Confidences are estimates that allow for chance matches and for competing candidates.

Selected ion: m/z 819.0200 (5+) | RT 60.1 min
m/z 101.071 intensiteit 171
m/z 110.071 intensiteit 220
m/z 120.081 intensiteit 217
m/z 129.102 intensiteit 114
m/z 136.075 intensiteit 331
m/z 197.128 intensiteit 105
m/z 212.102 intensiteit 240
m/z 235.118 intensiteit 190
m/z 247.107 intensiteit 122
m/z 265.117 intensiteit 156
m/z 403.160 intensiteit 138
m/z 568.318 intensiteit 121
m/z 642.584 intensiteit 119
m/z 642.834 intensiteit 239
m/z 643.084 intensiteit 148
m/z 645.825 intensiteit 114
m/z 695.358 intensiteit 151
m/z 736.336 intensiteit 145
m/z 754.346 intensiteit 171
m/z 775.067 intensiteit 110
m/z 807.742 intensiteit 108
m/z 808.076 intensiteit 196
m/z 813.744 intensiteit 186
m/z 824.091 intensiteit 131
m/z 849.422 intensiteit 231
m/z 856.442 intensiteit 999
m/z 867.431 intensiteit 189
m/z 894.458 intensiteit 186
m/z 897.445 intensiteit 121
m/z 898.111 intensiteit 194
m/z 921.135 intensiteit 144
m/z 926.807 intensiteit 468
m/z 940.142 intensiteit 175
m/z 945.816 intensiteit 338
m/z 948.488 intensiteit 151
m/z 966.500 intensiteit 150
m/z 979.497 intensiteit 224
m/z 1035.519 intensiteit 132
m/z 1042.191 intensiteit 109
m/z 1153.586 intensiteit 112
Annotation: imm(Q) at 101.071 | imm(H) at 110.071 | imm(F) at 120.081 | y1-H2O at 129.102 | imm(Y) at 136.075 | internal PN at 212.102 | internal PH at 235.118 | a2 at 265.117 | b3-H2O at 403.160 | y8++ at 568.318 | b6-H2O at 736.336 | b6 at 754.346 | y18+++ at 775.067 | y19+++ at 824.091 | b7-H2O at 849.422 | y20+++ at 856.442 | b7 at 867.431 | y21+++ at 894.458 | y22+++ at 926.807 | y23+++ at 945.816 | b8-H2O at 948.488 | b8 at 966.500 | y24+++ at 979.497 | b9-H2O at 1035.519 | y26+++ at 1042.191 | y18-NH3++ at 1153.586
Possible identities:
  EYQPHVIVSTTGPNPFTTLTDRELEEYRREVERK with an M+1 precursor, probability 0.90
Mods: none
Chemical formula: C179H281N51O59
Calculated monoisotopic mass: 4089.0556 Da
Precursor neutral mass: 4090.064 Da (M+1 peak)

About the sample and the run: Source organism: Homo sapiens. Experimental condition: strain: HEK293; material: cells; extract: total proteome; method: SILAC labelling; fraction: 12. Enzymatic digestion was performed using trypsin. Fragmentation: HCD.